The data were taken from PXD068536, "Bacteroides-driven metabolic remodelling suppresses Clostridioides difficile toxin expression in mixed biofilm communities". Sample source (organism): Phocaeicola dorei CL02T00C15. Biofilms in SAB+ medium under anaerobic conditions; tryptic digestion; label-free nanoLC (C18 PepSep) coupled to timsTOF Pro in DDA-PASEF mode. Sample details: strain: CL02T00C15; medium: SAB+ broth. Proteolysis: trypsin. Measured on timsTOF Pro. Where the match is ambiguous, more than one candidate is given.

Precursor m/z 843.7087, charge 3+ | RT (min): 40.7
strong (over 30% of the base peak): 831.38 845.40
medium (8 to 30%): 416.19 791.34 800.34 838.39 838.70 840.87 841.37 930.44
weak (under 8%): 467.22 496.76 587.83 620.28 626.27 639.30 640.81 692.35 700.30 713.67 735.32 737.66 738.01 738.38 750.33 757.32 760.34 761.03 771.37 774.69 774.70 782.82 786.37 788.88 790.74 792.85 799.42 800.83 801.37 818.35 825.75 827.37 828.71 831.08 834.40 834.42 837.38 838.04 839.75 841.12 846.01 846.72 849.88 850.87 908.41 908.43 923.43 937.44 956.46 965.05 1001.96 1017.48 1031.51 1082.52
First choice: ATAYHNLSDYDFNSVPNAENMR (prob. 0.90)
PTMs: none | Calculated monoisotopic mass: 2528.1027 Da | Error: +0.6 ppm | Explained intensity: 47% | Stretches of unproven order: A1-L7, S8-D11, F12-N13, P16-N17, A18-R22
Matched peaks:
* 416.19 = y7 2+
* 620.28 = y5
* 626.27 = b11 2+
* 771.37 = b7
* 791.34 = b14-H2O 2+
* 800.34 = b14 2+
* 831.38 = y7
* 838.04 = prec-NH3 3+
* 840.87 = b15-H2O 2+
* 841.37 = b15-NH3 2+
* 849.88 = b15 2+
* 930.44 = y8
* 1017.48 = y9